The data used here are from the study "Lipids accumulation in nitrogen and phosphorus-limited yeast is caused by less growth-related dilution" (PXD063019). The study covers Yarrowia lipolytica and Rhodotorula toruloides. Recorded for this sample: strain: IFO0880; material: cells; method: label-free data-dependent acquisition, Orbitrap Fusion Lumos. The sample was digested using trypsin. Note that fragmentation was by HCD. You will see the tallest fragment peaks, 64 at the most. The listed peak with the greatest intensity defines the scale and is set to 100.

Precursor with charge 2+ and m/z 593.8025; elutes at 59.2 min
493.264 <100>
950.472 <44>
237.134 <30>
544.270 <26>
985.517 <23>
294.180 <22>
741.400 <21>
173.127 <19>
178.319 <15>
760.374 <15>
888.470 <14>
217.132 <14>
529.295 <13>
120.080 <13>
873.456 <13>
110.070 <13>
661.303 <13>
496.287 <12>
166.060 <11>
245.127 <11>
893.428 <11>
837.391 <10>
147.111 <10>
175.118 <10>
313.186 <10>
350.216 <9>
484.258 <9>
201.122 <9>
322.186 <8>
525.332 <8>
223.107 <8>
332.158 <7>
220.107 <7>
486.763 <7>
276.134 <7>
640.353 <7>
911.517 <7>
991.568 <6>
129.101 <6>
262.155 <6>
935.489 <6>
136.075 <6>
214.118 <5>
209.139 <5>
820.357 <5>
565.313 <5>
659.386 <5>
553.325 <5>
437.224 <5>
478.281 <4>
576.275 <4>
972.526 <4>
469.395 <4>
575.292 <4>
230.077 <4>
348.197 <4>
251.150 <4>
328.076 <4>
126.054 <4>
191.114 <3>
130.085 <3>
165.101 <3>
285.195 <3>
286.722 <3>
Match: VHLQGWGDFK [0.99]
Modifications: none
Formula: C56H79N15O14
Calculated mass: 1185.5931 Da
Matched intensity: 32%
Bonds covered: 6 of 9
Neutral mass: 1185.590 Da
Peptide ends: one end was not made by the enzyme
Annotated peaks:
950.472: y8
237.134: b2
544.270: y9^2+
294.180: y2
760.374: b7-H2O
120.080: immonium F
110.070: immonium H
893.428: b8
837.391: y7
147.111: y1
350.216: b3
129.101: y1-H2O
209.139: a2
820.357: y7-NH3
478.281: b4
130.085: y1-NH3